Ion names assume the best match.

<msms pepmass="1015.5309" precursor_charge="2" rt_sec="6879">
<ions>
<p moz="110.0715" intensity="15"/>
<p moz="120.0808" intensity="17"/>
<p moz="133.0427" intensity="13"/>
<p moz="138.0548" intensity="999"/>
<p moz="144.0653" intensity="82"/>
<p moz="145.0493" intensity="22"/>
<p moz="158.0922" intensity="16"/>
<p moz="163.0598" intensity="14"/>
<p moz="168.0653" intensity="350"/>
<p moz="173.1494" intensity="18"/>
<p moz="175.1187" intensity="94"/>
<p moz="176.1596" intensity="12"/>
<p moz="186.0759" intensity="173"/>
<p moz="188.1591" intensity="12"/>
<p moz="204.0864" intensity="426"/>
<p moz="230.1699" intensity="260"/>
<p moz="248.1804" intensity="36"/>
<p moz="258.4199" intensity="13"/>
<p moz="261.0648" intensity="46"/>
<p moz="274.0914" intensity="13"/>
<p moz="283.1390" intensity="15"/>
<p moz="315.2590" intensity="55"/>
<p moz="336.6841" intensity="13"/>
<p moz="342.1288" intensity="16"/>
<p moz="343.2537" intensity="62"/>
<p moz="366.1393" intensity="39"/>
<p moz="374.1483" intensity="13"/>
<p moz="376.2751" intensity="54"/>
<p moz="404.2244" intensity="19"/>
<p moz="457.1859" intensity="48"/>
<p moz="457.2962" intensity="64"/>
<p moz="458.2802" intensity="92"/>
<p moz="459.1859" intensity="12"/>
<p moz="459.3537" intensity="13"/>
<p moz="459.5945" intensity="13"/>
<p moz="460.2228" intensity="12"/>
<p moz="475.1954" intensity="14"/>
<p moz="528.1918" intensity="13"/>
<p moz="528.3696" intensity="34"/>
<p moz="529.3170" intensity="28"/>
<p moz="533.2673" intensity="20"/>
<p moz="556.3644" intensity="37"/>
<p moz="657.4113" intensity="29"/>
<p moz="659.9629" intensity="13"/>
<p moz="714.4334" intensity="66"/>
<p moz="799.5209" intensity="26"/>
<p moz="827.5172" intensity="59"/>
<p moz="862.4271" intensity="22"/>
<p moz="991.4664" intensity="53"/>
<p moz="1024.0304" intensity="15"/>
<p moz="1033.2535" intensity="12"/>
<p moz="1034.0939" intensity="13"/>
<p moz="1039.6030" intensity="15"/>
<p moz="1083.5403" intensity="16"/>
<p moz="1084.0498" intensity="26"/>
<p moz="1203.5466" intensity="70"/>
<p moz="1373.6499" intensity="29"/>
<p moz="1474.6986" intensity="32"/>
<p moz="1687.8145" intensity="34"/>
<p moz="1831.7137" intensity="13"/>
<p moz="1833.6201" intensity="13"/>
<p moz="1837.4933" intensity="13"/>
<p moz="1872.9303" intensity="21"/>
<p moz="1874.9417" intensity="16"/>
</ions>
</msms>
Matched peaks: y1-NH3 (158.09); y1 (175.12); whole tag (230.17); a1 (315.26); internal PDE (342.13); b1 (343.25); y3 (404.22); b2 (457.30); a3 (528.37); y4 (533.27); b3 (556.36); b4 (657.41); b5 (714.43); a6 (799.52); b6 (827.52); y7 (862.43); y8 (991.47); b8 (1039.60); y10 (1203.55); y12 (1373.65); y13 (1474.70); y15 (1687.81)
Call: [TMT6plex]-INVTGIPDELSEEQTR
Confidence in the match: secure
Mods: a TMT 6/10/11-plex tag on the N-terminus; Bond coverage: 11 of 15; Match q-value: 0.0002; Source protein: N-myc-interactor (Nmi, O35309)

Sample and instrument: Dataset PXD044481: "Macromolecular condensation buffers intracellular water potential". Sample: Mus musculus. Recorded for this sample: material: primary lung fibroblasts; tmt channels: control, hypoosmotic, hyperosmotic, low temperature, high temperature (duplicates) mixed in one run. enzyme=trypsin. Data were collected with HCD fragmentation on Q Exactive.